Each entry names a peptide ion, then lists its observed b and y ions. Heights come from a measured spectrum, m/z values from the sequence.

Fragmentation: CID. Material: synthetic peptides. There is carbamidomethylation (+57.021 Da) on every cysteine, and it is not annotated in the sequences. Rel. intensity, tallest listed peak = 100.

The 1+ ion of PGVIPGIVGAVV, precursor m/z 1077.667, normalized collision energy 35
m/z 367.23 (12) <b4+>
m/z 521.31 (6) <b6+>
m/z 634.39 (18) <b7+>
m/z 711.44 (100) <y8+>
m/z 733.46 (35) <b8+>
m/z 790.48 (7) <b9+>
m/z 824.52 (10) <y9+>
m/z 861.52 (50) <b10+>
m/z 960.59 (97) <b11+>

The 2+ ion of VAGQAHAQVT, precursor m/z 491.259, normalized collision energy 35
m/z 171.11 (5) <b2+>
m/z 219.13 (9) <y2+>
m/z 347.19 (1) <y3+>
m/z 356.19 (2) <b4+>
m/z 382.20 (21) <b8++>
m/z 406.21 (6) <y8++>
m/z 418.23 (47) <y4+>
m/z 427.23 (8) <b5+>
m/z 431.73 (100) <b9++>
m/z 441.73 (5) <y9++>
m/z 555.29 (2) <y5+>
m/z 564.29 (3) <b6+>
m/z 626.33 (4) <y6+>
m/z 635.33 (2) <b7+>
m/z 754.38 (1) <y7+>
m/z 763.38 (41) <b8+>
m/z 811.41 (16) <y8+>
m/z 862.45 (15) <b9+>
m/z 882.44 (3) <y9+>

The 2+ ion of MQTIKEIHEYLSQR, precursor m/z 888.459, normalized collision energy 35
m/z 260.11 (5) <b2+>
m/z 361.15 (13) <b3+>
m/z 390.21 (11) <y3+>
m/z 422.73 (1) <b7++>
m/z 466.73 (2) <y7++>
m/z 474.24 (5) <b4+>
m/z 503.29 (12) <y4+>
m/z 523.27 (2) <y8++>
m/z 555.78 (1) <b9++>
m/z 587.80 (2) <y9++>
m/z 602.33 (4) <b5+>
m/z 637.32 (2) <b10++>
m/z 651.84 (15) <y10++>
m/z 666.36 (42) <y5+>
m/z 693.86 (1) <b11++>
m/z 708.39 (26) <y11++>
m/z 731.38 (27) <b6+>
m/z 737.37 (6) <b12++>
m/z 758.91 (56) <y12++>
m/z 795.40 (46) <y6+>
m/z 801.40 (2) <b13++>
m/z 822.94 (6) <y13++>
m/z 844.46 (48) <b7+>
m/z 932.46 (92) <y7+>
m/z 981.52 (29) <b8+>
m/z 1045.54 (66) <y8+>
m/z 1110.56 (26) <b9+>
m/z 1174.59 (100) <y9+>
m/z 1273.62 (11) <b10+>
m/z 1302.68 (57) <y10+>
m/z 1386.71 (14) <b11+>
m/z 1415.76 (12) <y11+>
m/z 1473.74 (4) <b12+>
m/z 1516.81 (12) <y12+>
m/z 1601.80 (9) <b13+>

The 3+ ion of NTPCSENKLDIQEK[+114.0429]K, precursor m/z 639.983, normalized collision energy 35
m/z 216.10 (8) <b2+>
m/z 380.22 (3) <y5++>
m/z 389.25 (6) <y2+>
m/z 473.18 (2) <b4+>
m/z 494.28 (2) <y7++>
m/z 518.29 (5) <y3+>
m/z 558.32 (2) <y8++>
m/z 560.21 (3) <b5+>
m/z 580.26 (6) <b10++>
m/z 615.35 (9) <y9++>
m/z 646.35 (5) <y4+>
m/z 679.87 (2) <y10++>
m/z 723.38 (6) <y11++>
m/z 759.44 (5) <y5+>
m/z 765.35 (2) <b13++>
m/z 803.30 (14) <b7+>
m/z 851.93 (100) <y13++>
m/z 874.46 (6) <y6+>
m/z 886.42 (5) <b14++>

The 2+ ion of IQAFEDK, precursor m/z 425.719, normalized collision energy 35
m/z 147.11 (3) <y1+>
m/z 242.15 (31) <b2+>
m/z 262.14 (7) <y2+>
m/z 313.19 (6) <b3+>
m/z 369.18 (4) <y6++>
m/z 391.18 (3) <y3+>
m/z 460.26 (1) <b4+>
m/z 538.25 (12) <y4+>
m/z 589.30 (3) <b5+>
m/z 609.29 (100) <y5+>
m/z 704.33 (4) <b6+>
m/z 737.35 (11) <y6+>

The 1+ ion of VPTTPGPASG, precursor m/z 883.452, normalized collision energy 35
m/z 331.16 (7) <y4+>
m/z 388.18 (3) <y5+>
m/z 485.24 (100) <y6+>
m/z 553.30 (4) <b6+>
m/z 586.28 (14) <y7+>
m/z 687.33 (1) <y8+>
m/z 721.39 (6) <b8+>
m/z 784.38 (10) <y9+>
m/z 808.42 (6) <b9+>

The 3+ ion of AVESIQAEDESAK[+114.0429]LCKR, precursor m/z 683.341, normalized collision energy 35
m/z 300.16 (2) <b3+>
m/z 387.19 (2) <b4+>
m/z 500.27 (3) <b5+>
m/z 553.29 (4) <y8++>
m/z 576.33 (1) <y4+>
m/z 610.81 (2) <y9++>
m/z 628.33 (2) <b6+>
m/z 675.33 (7) <y10++>
m/z 710.85 (24) <y11++>
m/z 774.88 (33) <y12++>
m/z 831.42 (9) <y13++>
m/z 874.93 (28) <y14++>
m/z 939.45 (100) <y15++>

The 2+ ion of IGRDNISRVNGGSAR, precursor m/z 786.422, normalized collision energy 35
m/z 327.21 (4) <b3+>
m/z 442.24 (29) <b4+>
m/z 447.23 (4) <y5+>
m/z 556.28 (2) <b5+>
m/z 561.27 (2) <y6+>
m/z 565.80 (9) <y11++>
m/z 623.32 (22) <y12++>
m/z 660.34 (4) <y7+>
m/z 663.85 (2) <b13++>
m/z 669.37 (2) <b6+>
m/z 699.37 (84) <b14++>
m/z 701.37 (4) <y13++>
m/z 729.88 (2) <y14++>
m/z 756.40 (100) <b7+>
m/z 1016.56 (2) <y10+>
m/z 1125.61 (4) <b10+>
m/z 1130.60 (29) <y11+>
m/z 1245.63 (2) <y12+>
m/z 1397.72 (4) <b14+>

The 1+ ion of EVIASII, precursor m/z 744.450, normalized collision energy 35
m/z 342.20 (2) <b3+>
m/z 403.26 (6) <y4+>
m/z 413.24 (14) <b4+>
m/z 500.27 (27) <b5+>
m/z 516.34 (12) <y5+>
m/z 613.36 (100) <b6+>

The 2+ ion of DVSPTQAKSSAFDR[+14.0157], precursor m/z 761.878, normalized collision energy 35
m/z 302.13 (1) <b3+>
m/z 414.22 (3) <b8++>
m/z 451.23 (4) <y3+>
m/z 457.73 (1) <b9++>
m/z 500.24 (2) <b5+>
m/z 501.25 (1) <b10++>
m/z 522.27 (7) <y4+>
m/z 562.79 (8) <y10++>
m/z 609.30 (13) <y5+>
m/z 610.30 (3) <b12++>
m/z 611.31 (100) <y11++>
m/z 628.29 (5) <b6+>
m/z 654.83 (72) <y12++>
m/z 667.81 (1) <b13++>
m/z 696.33 (47) <y6+>
m/z 699.33 (10) <b7+>
m/z 704.36 (62) <y13++>
m/z 824.43 (29) <y7+>
m/z 827.43 (1) <b8+>
m/z 895.46 (26) <y8+>
m/z 914.46 (4) <b9+>
m/z 1001.49 (2) <b10+>
m/z 1023.52 (6) <y9+>
m/z 1124.57 (8) <y10+>
m/z 1219.60 (3) <b12+>
m/z 1221.62 (11) <y11+>
m/z 1308.65 (3) <y12+>
m/z 1334.62 (15) <b13+>

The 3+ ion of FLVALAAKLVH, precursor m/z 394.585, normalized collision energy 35
m/z 156.08 (1) <y1+>
m/z 261.16 (11) <b2+>
m/z 376.24 (3) <y7++>
m/z 411.76 (7) <y8++>
m/z 461.30 (100) <y9++>
m/z 513.84 (8) <b10++>
m/z 517.84 (7) <y10++>

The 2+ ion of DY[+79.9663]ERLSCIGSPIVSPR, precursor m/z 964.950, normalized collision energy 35
m/z 272.17 (2) <y2+>
m/z 359.20 (16) <y3+>
m/z 458.27 (8) <y4+>
m/z 488.11 (2) <b3+>
m/z 571.36 (3) <y5+>
m/z 586.81 (1) <y11++>
m/z 631.25 (2) <b10++>
m/z 643.35 (2) <y12++>
m/z 644.21 (8) <b4+>
m/z 668.41 (32) <y6+>
m/z 679.78 (2) <b11++>
m/z 721.40 (27) <y13++>
m/z 736.32 (3) <b12++>
m/z 755.44 (18) <y7+>
m/z 757.29 (9) <b5+>
m/z 785.85 (7) <b13++>
m/z 812.46 (33) <y8+>
m/z 829.37 (5) <b14++>
m/z 844.32 (8) <b6+>
m/z 877.89 (4) <b15++>
m/z 907.44 (100) <y15++>
m/z 925.55 (32) <y9+>
m/z 1004.35 (2) <b7+>
m/z 1085.58 (13) <y10+>
m/z 1117.44 (14) <b8+>
m/z 1172.61 (23) <y11+>
m/z 1174.46 (12) <b9+>
m/z 1261.49 (7) <b10+>
m/z 1285.69 (15) <y12+>
m/z 1358.54 (3) <b11+>
m/z 1471.63 (11) <b12+>
m/z 1570.70 (24) <b13+>
m/z 1657.73 (4) <b14+>
m/z 1754.78 (3) <b15+>

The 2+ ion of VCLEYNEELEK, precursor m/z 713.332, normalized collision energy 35
m/z 260.11 (23) <b2+>
m/z 276.16 (3) <y2+>
m/z 373.19 (12) <b3+>
m/z 389.24 (6) <y3+>
m/z 502.23 (13) <b4+>
m/z 518.28 (8) <y4+>
m/z 583.78 (3) <y9++>
m/z 647.32 (7) <y5+>
m/z 663.80 (33) <y10++>
m/z 665.30 (8) <b5+>
m/z 761.37 (25) <y6+>
m/z 779.34 (2) <b6+>
m/z 908.38 (3) <b7+>
m/z 924.43 (53) <y7+>
m/z 1037.42 (3) <b8+>
m/z 1053.47 (56) <y8+>
m/z 1150.51 (4) <b9+>
m/z 1166.56 (100) <y9+>
m/z 1279.55 (6) <b10+>

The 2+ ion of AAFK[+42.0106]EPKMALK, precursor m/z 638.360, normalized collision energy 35
m/z 260.20 (4) <y2+>
m/z 290.15 (3) <b3+>
m/z 331.23 (4) <y3+>
m/z 344.21 (2) <y6++>
m/z 407.73 (1) <b7++>
m/z 460.26 (8) <b4+>
m/z 462.27 (8) <y4+>
m/z 473.25 (6) <b8++>
m/z 493.79 (19) <y8++>
m/z 508.77 (2) <b9++>
m/z 565.31 (2) <b10++>
m/z 567.32 (100) <y9++>
m/z 589.30 (17) <b5+>
m/z 590.37 (5) <y5+>
m/z 602.84 (18) <y10++>
m/z 687.42 (64) <y6+>
m/z 814.45 (2) <b7+>
m/z 816.46 (40) <y7+>
m/z 945.49 (8) <b8+>
m/z 986.57 (19) <y8+>
m/z 1016.52 (14) <b9+>
m/z 1129.61 (26) <b10+>
m/z 1133.64 (6) <y9+>